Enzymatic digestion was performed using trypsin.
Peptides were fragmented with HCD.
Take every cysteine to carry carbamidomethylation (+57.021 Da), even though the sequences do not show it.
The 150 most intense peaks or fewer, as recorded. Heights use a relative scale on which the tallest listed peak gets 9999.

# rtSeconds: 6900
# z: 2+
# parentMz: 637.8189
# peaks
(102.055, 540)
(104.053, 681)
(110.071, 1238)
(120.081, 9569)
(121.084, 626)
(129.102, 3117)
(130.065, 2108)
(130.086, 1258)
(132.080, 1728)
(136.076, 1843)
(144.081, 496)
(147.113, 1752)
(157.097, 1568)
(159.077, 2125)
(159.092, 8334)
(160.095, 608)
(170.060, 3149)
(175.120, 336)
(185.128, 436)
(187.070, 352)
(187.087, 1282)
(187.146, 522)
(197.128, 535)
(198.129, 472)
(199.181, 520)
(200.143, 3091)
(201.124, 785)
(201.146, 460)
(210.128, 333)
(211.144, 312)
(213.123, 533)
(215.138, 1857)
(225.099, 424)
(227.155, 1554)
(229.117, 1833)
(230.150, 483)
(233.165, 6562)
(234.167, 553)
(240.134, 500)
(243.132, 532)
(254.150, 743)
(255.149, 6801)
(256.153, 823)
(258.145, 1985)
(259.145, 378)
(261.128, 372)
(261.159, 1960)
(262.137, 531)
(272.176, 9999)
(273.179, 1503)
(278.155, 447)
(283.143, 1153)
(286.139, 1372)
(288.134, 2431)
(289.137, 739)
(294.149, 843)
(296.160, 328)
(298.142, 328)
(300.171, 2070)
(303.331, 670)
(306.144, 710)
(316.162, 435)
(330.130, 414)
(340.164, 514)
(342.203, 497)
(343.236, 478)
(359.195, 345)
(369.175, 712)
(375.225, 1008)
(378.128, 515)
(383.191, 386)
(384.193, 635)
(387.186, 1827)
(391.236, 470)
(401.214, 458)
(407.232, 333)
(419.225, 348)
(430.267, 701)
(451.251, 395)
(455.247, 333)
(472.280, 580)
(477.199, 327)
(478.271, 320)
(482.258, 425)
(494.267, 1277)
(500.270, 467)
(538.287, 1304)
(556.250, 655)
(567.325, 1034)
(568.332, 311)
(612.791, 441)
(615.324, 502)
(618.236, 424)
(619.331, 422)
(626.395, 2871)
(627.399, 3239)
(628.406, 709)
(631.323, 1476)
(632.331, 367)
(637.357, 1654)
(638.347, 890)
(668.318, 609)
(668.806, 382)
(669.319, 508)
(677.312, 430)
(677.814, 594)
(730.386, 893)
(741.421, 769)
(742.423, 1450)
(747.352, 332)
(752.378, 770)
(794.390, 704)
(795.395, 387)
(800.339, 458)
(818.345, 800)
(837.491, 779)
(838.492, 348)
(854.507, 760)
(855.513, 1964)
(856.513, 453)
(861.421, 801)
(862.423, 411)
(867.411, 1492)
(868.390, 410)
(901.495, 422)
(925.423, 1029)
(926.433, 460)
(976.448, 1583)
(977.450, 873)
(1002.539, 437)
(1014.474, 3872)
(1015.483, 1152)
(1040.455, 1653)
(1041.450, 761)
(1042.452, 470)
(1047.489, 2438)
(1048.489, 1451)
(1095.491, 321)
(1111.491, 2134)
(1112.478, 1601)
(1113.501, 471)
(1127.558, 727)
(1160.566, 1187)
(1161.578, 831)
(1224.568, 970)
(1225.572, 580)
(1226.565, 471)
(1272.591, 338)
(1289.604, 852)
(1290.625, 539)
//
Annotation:
- 147.113: y1
- 262.137: y2
- 375.225: y3
- 538.287: y4
- 752.378: y6
- 867.411: y7
- 1014.474: y8
- 1127.558: y9
- 261.159: b2
- 129.102: y1-H2O
- 130.086: y1-NH3
- 233.165: a2
- 330.130: int(DDV)
- 378.128: int(FDD)
- 477.199: int(FDDV)
- 120.081: Imm-F
- 136.076: Imm-Y
- 121.084: Imm-F iso1
- 234.167: a2 iso1
- 1015.483: y8 iso1
Best match: FLFDDVYLDK
Estimated confidence: confident
Calculated mass: 1273.6231 Da
Mass error: +0.2 ppm
Share of listed intensity explained: 22%
Bonds covered: 8 of 9
Measured neutral mass: 1273.623 Da
Residues the ladder does not order: D5-V6